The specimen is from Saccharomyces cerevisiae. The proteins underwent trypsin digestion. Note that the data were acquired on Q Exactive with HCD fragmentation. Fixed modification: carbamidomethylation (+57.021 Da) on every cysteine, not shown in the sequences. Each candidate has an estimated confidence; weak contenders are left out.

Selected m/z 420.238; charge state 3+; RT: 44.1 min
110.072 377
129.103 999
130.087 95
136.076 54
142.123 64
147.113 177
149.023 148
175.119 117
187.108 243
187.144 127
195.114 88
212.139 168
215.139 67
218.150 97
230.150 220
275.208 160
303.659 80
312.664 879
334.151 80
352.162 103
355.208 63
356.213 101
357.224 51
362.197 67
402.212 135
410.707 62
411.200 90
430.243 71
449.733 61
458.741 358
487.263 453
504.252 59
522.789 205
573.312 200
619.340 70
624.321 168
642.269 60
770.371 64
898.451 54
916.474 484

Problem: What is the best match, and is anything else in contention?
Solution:
1. ITKPAETQDKK: 0.99

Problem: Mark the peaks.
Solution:
- y1-H2O, 129.103
- y8, 916.474
- y8++, 458.741
- y3-NH3++, 187.108
- y9++, 522.789
- y10++, 573.312
- y1, 147.113
- y2, 275.208
- a2, 187.144
- y1-NH3, 130.087
- y5, 619.340
- b2, 215.139
- y8-H2O++, 449.733
- internal PAETQD, 642.269

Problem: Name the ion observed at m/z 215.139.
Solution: m/z 215.139 is due to b2, that is, the first 2 residues (IT), charge 1+.